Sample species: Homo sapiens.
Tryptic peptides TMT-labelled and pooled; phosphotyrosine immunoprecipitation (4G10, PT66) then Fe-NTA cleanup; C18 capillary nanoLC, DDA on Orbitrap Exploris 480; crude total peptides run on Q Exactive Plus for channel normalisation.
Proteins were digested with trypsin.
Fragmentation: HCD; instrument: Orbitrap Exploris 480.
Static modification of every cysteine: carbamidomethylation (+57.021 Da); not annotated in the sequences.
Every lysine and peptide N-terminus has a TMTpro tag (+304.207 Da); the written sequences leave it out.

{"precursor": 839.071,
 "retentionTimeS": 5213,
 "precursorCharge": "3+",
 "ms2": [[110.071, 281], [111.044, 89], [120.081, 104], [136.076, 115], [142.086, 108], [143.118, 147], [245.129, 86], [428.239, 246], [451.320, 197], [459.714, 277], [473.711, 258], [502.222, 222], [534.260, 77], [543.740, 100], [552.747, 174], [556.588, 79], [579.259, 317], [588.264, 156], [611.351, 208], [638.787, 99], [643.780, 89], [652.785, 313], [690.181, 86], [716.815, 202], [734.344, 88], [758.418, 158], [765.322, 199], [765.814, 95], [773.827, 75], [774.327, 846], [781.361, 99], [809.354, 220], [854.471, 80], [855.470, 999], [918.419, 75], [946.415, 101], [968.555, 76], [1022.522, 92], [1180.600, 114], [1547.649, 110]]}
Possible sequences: {"Y[+79.9663]NFHGTAEQDLPFCK": "99%"}
Mods: phosphorylation on Y1
Share of listed intensity explained: 81%
Taxon: Homo sapiens
Observed mass: 2514.191 Da
Identified fragments:
y1 451.320
y2 611.351
y3 758.418
y4 855.470
y4^2 428.239
y5 968.555
b3 809.354
b4 946.415
b4^2 473.711
b5^2 502.222
b6^2 552.747
b7^2 588.264
b8^2 652.785
b9^2 716.815
b10 1547.649
b10^2 774.327
b6-H2O^2 543.740
b7-H2O^2 579.259
b8-H2O^2 643.780
b10-H2O^2 765.322
b10-NH3^2 765.814
a3 781.361
a4 918.419
int(PF) 245.129
Imm-H 110.071
Imm-F 120.081
Imm-Y 136.076